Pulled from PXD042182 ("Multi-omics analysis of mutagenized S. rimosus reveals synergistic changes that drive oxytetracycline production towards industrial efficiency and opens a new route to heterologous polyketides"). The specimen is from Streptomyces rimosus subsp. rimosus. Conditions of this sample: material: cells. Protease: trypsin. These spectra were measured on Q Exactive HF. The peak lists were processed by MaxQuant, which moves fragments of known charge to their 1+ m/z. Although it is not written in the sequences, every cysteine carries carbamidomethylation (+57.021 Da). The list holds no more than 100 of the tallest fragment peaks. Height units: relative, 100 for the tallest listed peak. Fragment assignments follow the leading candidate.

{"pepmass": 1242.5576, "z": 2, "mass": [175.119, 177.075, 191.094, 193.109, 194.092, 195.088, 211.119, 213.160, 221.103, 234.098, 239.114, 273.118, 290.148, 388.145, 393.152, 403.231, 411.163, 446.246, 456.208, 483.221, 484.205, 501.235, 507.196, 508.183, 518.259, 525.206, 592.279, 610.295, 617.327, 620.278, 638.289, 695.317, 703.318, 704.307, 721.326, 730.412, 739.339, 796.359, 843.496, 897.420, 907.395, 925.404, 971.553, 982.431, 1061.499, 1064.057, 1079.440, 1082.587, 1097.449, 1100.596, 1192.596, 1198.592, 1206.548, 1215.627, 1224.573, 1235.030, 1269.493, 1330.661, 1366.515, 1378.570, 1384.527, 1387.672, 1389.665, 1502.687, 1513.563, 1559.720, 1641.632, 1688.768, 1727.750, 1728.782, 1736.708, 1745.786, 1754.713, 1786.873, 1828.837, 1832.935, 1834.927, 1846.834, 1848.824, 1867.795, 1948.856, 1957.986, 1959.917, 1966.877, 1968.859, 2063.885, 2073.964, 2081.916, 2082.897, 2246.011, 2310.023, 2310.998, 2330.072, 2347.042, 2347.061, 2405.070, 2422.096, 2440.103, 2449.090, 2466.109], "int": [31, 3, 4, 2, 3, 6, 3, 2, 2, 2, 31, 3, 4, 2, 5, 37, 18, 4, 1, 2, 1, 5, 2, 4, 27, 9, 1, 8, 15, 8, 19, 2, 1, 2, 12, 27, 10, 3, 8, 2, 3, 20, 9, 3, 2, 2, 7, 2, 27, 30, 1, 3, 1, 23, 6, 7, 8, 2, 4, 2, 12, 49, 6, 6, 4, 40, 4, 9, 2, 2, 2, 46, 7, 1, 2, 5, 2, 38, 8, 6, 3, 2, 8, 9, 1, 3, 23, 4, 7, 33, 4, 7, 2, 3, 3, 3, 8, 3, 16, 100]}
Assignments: 175.119 y1 +R | 290.148 y2 +D | 403.231 y3 +L | 518.259 y4 +D | 617.327 y5 +V | 730.412 y6 +L | 843.496 y7 +I | 971.553 y8 +Q | 1100.596 y9 +E | 1215.627 y10 +D | 1330.661 y11 +D | 1387.672 y12 +G | 1559.720 y14 +GD | 1688.768 y15 +E | 1745.786 y16 +G | 1846.834 y17 +T | 1959.917 y18 +L | 2073.964 y19 +N | 2246.011 y21 +GD | 2347.061 y22 +T | 239.114 b2 +HT | 411.163 b4 +GD | 525.206 b5 +N | 638.289 b6 +L | 739.339 b7 +T | 796.359 b8 +G | 925.404 b9 +E | 982.431 b10 +G | 1097.449 b11 +D | 1269.493 b13 +GD | 1384.527 b14 +D | 1513.563 b15 +E | 1641.632 b16 +Q | 1754.713 b17 +I | 1867.795 b18 +L | 1966.877 b19 +V | 2310.023 b22 +DLD | 273.118 y2-NH3 | 501.235 y4-NH3 | 1082.587 y9-H2O | 1198.592 y10-NH3 | 1828.837 y17-H2O | 221.103 b2-H2O | 393.152 b4-H2O | 507.196 b5-H2O | 508.183 b5-NH3 | 620.278 b6-H2O | 721.326 b7-H2O | 907.395 b9-H2O | 1079.440 b11-H2O | 1366.515 b14-H2O | 1736.708 b17-H2O | 1948.856 b19-H2O | 2063.885 b20-H2O | 211.119 a2 | 610.295 a6 | 213.160 internal LV | 388.145 internal TGDN
Possible identities: {"HTGDNLTGEGDGDDEQILVDLDR": 0.99}
Modifications: none; Calculated monoisotopic mass: 2483.1048 Da; Error: -1.7 ppm; Backbone bonds with an ion: 21 of 22; Protein match: General stress protein 16U (yceD2, A0ABY3YW39); Protein positions: 75-97; Taxon: Streptomyces rimosus; Order not shown by the fragments: G3-D4